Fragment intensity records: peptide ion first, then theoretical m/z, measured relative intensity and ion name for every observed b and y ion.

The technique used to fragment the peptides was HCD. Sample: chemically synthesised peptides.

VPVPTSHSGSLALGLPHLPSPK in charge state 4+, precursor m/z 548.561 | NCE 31
147.113	2	y1
197.128	74	b2
244.166	13	y2
296.197	9	b3
331.198	3	y3
339.700	6	y6 2+
359.698	1	b7 2+
388.227	64	y7 2+
428.250	25	y4
444.769	3	y8 2+
473.279	6	y9 2+
529.821	8	y10 2+
531.783	3	b11 2+
537.639	2	y16 3+
541.334	14	y5
565.340	5	y11 2+
566.649	4	y17 3+
567.301	8	b12 2+
600.332	5	y18 3+
621.016	2	b19 3+
632.683	100	y19 3+
652.354	4	b14 2+
665.398	2	y13 2+
665.706	9	y20 3+
693.909	4	y14 2+
698.057	3	y21 3+
718.388	2	b7
737.425	4	y15 2+
757.422	3	b16 2+
775.446	77	y7
805.954	4	y16 2+
849.470	6	y17 2+
888.530	3	y8
899.994	2	y18 2+
945.552	24	y9
948.521	17	y19 2+
1058.636	7	y10
1129.673	4	y11

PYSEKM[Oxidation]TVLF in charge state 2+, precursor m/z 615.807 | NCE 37
166.086	100	y1
261.123	50	b2
279.170	44	y2
348.155	39	b3
427.192	18	b7 2+
477.198	29	b4
605.293	39	b5
752.328	10	b6
853.376	14	b7
952.444	12	b8

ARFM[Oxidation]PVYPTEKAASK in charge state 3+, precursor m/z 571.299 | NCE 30
147.113	6	y1
234.145	4	y2
261.628	26	b4 2+
305.182	2	y3
310.155	17	b5 2+
359.689	42	b6 2+
367.706	2	y7 2+
375.214	6	b3
376.219	9	y4
416.232	81	y8 2+
441.221	11	b7 2+
497.764	17	y9 2+
504.314	9	y5
522.249	89	b4
619.302	2	b5
633.357	9	y6
704.358	2	b12 2+
718.370	51	b6
734.404	19	y7
831.457	100	y8
881.434	28	b7
994.520	30	y9